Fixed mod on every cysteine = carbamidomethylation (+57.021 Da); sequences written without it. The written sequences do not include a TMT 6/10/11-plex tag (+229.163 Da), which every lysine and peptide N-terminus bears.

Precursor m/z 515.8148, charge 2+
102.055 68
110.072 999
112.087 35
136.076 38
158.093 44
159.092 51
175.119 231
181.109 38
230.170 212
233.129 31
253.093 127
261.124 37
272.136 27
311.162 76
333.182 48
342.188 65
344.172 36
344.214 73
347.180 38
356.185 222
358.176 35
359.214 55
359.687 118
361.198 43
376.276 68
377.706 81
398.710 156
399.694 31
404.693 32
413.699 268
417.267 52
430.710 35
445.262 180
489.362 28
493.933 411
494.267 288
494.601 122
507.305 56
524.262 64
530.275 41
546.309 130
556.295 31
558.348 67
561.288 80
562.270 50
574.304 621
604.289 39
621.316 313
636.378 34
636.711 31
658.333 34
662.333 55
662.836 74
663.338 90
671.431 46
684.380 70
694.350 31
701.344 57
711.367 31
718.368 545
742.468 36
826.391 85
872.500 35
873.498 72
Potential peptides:
  SQLLANR: 90%
Modifications: only the fixed ones
Chemical formula: C41[13C]4H80N13[15N]O13
Calculated mass: 1029.6134 Da
Bond coverage: 5 of 6
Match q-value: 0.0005
Protein: Proprotein convertase subtilisin/kexin type 5 (Pcsk5, P41413)
Residues: 536-542
Species: Rattus norvegicus
Neutral mass: 1029.615 Da
Order taken from the database: S1-Q2
Assignments:
102.055 68 unknown
110.072 999 unknown
112.087 35 immonium R-NH3
136.076 38 unknown
158.093 44 y1-NH3
159.092 51 unknown
175.119 231 y1
181.109 38 unknown
230.170 212 intact tag
233.129 31 unknown
253.093 127 unknown
261.124 37 unknown
272.136 27 y2-NH3
311.162 76 unknown
333.182 48 unknown
342.188 65 y3-H2O
344.172 36 unknown
344.214 73 unknown
347.180 38 unknown
356.185 222 unknown
358.176 35 unknown
359.214 55 unknown
359.687 118 unknown
361.198 43 unknown
376.276 68 unknown
377.706 81 unknown
398.710 156 unknown
399.694 31 unknown
404.693 32 unknown
413.699 268 unknown
417.267 52 a2
430.710 35 unknown
445.262 180 b2
489.362 28 unknown
493.933 411 unknown
494.267 288 unknown
494.601 122 unknown
507.305 56 precursor-NH3^2
524.262 64 unknown
530.275 41 unknown
546.309 130 unknown
556.295 31 unknown
558.348 67 b3
561.288 80 unknown
562.270 50 unknown
574.304 621 unknown
604.289 39 unknown
621.316 313 unknown
636.378 34 unknown
636.711 31 unknown
658.333 34 unknown
662.333 55 unknown
662.836 74 unknown
663.338 90 unknown
671.431 46 b4
684.380 70 unknown
694.350 31 unknown
701.344 57 unknown
711.367 31 unknown
718.368 545 unknown
742.468 36 b5
826.391 85 unknown
872.500 35 unknown
873.498 72 unknown
Another precursor seems to contribute: NTEHDPPYWR, charge 3, m/z 515.26; its peaks: y2 = 361.20, y3 = 524.26, b3 = 574.30, y4 = 621.32, b4 = 711.37, y5 = 718.37, b5 = 826.39

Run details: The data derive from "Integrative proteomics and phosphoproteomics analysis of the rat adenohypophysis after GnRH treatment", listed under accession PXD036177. In terms of species, the sample is from Rattus norvegicus. Recorded for this sample: material: adenohypophysis; multiplexed conditions: negative control and GnRH (gonadorelin) treated. Digestion: trypsin. The spectra come from Q Exactive HF, and fragmentation was by HCD.